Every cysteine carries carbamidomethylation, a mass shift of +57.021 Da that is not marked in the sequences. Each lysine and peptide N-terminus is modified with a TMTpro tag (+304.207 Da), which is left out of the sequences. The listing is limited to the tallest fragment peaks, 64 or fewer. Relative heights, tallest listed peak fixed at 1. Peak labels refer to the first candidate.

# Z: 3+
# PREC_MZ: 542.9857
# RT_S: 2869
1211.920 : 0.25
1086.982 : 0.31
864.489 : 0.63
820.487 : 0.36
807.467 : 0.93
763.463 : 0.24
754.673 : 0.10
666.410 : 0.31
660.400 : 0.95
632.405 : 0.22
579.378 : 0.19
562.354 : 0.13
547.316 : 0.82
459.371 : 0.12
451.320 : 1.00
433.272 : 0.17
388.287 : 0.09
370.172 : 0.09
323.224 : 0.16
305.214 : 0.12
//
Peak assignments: 305.214 [cleaved tag]; 370.172 [int. GPSQ]; 433.272 [b1]; 451.320 [y1]; 547.316 [b2]; 562.354 [y2-NH3]; 579.378 [y2]; 632.405 [a3]; 660.400 [b3]; 666.410 [y3]; 763.463 [y4]; 807.467 [b4]; 820.487 [y5]; 864.489 [b5]
Interpretation: QNIFGPSQK
Match confidence: firm
Runners-up: -
Molecular formula: C61[13C]14H121N15[15N]4O20; Precursor error: -2.1 ppm; Bond coverage: 8 of 8; Neutral mass: 1625.935 Da; Residues the ladder does not order: none

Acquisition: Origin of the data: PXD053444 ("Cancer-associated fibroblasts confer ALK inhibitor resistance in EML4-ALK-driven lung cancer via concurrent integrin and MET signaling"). In terms of species, the sample is from Homo sapiens. Sample details: run type: fraction series; extract: whole proteome (no phospho-enrichment); tmt channels: vehicle (DMSO) or ALK inhibitor (AL1), monoculture or coculture with fibroblasts, 4 replicates each; fraction: 23. Protease: trypsin. Instrument for these spectra: Q Exactive.